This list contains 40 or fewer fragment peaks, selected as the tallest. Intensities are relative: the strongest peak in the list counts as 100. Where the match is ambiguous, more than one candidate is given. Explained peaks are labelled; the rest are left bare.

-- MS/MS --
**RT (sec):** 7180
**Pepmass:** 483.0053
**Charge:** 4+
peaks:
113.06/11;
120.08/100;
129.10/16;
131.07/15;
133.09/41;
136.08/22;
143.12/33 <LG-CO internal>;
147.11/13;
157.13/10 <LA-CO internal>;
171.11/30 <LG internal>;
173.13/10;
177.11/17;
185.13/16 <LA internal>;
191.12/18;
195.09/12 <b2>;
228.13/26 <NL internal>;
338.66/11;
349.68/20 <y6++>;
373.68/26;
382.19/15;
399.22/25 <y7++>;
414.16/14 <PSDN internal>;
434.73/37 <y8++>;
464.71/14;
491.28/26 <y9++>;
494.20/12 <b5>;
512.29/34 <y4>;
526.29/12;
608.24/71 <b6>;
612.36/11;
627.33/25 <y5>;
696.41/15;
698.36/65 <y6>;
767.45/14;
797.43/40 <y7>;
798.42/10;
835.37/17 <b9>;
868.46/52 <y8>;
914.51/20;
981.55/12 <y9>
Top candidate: GHPSDNLGGILAVADHLSR (0.99)
Precursor mass error: +2.9 ppm
Explained intensity: 58%
Backbone bonds with an ion: 10 of 18
Source protein: Probable 2-methylcitrate dehydratase (PDH1, Q12428)
Protein's organism: Saccharomyces cerevisiae
Measured neutral mass: 1927.992 Da
Cleavage: one end was not made by the enzyme

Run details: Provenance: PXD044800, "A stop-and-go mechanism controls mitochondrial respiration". organism=Saccharomyces cerevisiae. The proteins were cleaved with trypsin. Acquisition was done on Orbitrap Exploris 480.